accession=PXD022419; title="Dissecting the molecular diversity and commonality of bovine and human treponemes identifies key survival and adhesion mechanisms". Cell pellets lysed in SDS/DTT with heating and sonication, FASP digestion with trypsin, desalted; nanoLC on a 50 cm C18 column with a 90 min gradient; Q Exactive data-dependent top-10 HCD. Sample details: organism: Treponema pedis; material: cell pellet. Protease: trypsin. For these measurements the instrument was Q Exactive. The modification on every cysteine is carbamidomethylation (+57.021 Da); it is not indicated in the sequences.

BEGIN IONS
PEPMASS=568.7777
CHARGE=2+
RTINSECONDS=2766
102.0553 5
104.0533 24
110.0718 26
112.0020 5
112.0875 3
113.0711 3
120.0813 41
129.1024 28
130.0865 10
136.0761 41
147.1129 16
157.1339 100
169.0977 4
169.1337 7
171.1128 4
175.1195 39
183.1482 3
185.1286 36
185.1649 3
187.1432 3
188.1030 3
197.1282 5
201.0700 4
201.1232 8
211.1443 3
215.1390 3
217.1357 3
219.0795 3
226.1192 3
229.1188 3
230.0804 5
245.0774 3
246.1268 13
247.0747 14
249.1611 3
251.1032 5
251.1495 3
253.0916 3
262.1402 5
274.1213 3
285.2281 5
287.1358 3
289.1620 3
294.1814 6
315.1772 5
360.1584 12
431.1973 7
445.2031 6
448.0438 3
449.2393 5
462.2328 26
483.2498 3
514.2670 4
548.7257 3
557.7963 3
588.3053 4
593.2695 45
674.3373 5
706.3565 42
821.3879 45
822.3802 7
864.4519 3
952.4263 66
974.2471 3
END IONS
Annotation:
175.1195  y1
462.2328  y4
593.2695  y5
706.3565  y6
821.3879  y7
952.4263  y8
185.1286  b2
431.1973  b4
287.1358  y2-NH3
445.2031  y4-NH3
157.1339  a2
201.1232  DI-CO internal
219.0795  MD-CO internal
229.1188  DI internal
247.0747  MD internal
360.1584  IMD internal
102.0553  imm. E
104.0533  imm. M
112.0875  imm. R-NH3
Peptide: AIMDIMGTER, 99%
Modifications: none; Molecular formula: C46H81N13O16S2; Calculated monoisotopic mass: 1135.5366 Da; Intensity explained: 60%; Bonds covered: 6 of 9; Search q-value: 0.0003; Protein: Protein HflK (TPE_2040, S6A8W0); Residues the ladder does not order: A1-I2, G7-E9